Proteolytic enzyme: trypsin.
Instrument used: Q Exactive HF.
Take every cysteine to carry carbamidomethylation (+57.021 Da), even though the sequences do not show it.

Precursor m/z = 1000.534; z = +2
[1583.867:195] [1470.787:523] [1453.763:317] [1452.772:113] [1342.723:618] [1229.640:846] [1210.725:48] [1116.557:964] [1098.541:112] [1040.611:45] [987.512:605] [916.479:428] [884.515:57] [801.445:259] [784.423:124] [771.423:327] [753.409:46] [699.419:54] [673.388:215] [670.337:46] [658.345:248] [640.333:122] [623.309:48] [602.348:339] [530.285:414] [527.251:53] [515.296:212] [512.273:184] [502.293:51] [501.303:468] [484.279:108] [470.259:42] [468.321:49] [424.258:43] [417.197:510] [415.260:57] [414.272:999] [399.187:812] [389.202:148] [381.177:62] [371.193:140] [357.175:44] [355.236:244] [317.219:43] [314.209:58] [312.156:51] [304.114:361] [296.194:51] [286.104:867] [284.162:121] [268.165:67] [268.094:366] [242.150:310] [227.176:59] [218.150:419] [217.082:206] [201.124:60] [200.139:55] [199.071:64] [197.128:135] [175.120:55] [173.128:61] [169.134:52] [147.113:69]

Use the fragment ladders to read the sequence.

With m/z 1000.534 and charge 2+, the precursor has a neutral mass of 1999.053 Da.

y-ion ladder, read starting at the C-terminus, from H2O plus a proton (19.018):
y1 147.113: +128.095 = K
y2 218.150: +71.037 = A
y3 317.219: +99.069 = V
y4 414.272: +97.053 = P
y5 501.303: +87.031 = S
y6 602.348: +101.045 = T
y7 673.388: +71.040 = A
y8 801.445: +128.057 = Q
y9 916.479: +115.034 = D
y10 987.512: +71.033 = A
y11 1116.557: +129.045 = E
y12 1229.640: +113.083 = L/I
y13 1342.723: +113.083 = L/I
y14 1470.787: +128.064 = Q
y15 1583.867: +113.080 = L/I
From the final y ion to the full peptide (MH+): 416.19 = a gap of unknown composition

b ions in order from the N-terminus, measured from a proton (1.007):
b2 217.082: +216.075 = maybe D + T, or E + S; order not shown
b3 304.114: +87.032 = S
b4 417.197: +113.083 = L/I
b5 530.285: +113.088 = L/I
b6 658.345: +128.060 = Q
b7 771.423: +113.078 = L/I
b8 884.515: +113.092 = L/I

The steps fix <216.075>SLLQLLEADQATSPVAK, where a mass stands for residues that they leave open. Any L could be I.

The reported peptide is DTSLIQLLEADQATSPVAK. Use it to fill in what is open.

The gap of 216.075 is DT, calculated 216.075.
Total: 1999.047 Da calculated, 1999.053 Da from the precursor.

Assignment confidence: 99%
Peak assignments:
147.11 y1
169.13 internal PV-CO
197.13 internal PV
199.07 b2-H2O
200.14 y2-H2O
201.12 y2-NH3
217.08 b2
218.15 y2
227.18 internal LI
242.15 internal IQ
268.17 internal PVA
284.16 internal SPV
286.10 b3-H2O
304.11 b3
314.21 internal SLI
317.22 y3
355.24 internal LIQ
357.18 internal ATSP
389.20 a4
399.19 b4-H2O
414.27 y4
417.20 b4
468.32 internal LIQL
484.28 y5-NH3
501.30 y5
512.27 b5-H2O
530.29 b5
602.35 y6
640.33 b6-H2O
658.35 b6
673.39 y7
753.41 b7-H2O
771.42 b7
784.42 y8-NH3
801.45 y8
884.52 b8
916.48 y9
987.51 y10
1098.54 y11-H2O
1116.56 y11
1229.64 y12
1342.72 y13
1452.77 y14-H2O
1453.76 y14-NH3
1470.79 y14
1583.87 y15